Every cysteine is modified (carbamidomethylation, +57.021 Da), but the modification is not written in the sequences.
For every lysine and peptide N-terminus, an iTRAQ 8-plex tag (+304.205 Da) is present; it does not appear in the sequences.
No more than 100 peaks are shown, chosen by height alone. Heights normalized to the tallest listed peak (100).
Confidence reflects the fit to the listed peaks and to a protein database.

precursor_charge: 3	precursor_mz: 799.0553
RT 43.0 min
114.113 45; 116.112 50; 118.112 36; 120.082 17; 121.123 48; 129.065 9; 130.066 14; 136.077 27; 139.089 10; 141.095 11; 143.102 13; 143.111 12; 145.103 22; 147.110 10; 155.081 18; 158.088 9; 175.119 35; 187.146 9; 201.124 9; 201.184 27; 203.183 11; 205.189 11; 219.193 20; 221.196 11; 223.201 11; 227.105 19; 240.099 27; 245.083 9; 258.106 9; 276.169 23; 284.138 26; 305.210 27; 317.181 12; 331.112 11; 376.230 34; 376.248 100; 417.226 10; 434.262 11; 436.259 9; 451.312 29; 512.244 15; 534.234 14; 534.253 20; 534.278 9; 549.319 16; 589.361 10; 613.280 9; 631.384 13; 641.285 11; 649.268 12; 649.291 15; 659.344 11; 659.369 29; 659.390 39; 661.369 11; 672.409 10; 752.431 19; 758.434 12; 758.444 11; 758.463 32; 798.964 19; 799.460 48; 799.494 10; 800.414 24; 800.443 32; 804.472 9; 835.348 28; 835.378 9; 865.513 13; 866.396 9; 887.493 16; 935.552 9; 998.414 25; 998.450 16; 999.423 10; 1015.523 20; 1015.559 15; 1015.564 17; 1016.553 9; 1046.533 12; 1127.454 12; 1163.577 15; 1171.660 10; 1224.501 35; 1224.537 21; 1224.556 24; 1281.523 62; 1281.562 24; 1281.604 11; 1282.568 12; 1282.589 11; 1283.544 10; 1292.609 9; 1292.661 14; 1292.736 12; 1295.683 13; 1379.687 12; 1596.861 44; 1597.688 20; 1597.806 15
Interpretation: APWVEQVGPEYWDEETR
Probability: 99%
Formula: C102[13C]7H155N26[15N]O34
Theoretical neutral mass: 2394.1435 Da
Mass error: +0.2 ppm
Backbone bonds with an ion: 14 of 16
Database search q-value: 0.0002
Organism: Felis catus
Neutral mass: 2394.144 Da
Fragment assignments: 114.113 reporter ion, 116.112 reporter ion, 118.112 reporter ion, 136.077 immonium Y, 175.119 y1, 276.169 y2, 305.210 tag ion, 376.248 b1, 534.253 y4, 631.384 a3, 641.285 y10^2+, 649.268 y5, 659.390 b3, 758.444 b4, 835.348 y6, 887.493 b5, 998.414 y7, 999.423 y7 isotope, 1015.559 b6, 1127.454 y8, 1171.660 b8, 1224.501 y9, 1281.523 y10

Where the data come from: The sample was taken from Felis catus. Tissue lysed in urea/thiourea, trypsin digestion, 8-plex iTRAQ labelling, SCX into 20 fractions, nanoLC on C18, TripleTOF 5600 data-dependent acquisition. Recorded for this sample: time: 7 days post-infection. Digestion: trypsin. MS used: TripleTOF 5600.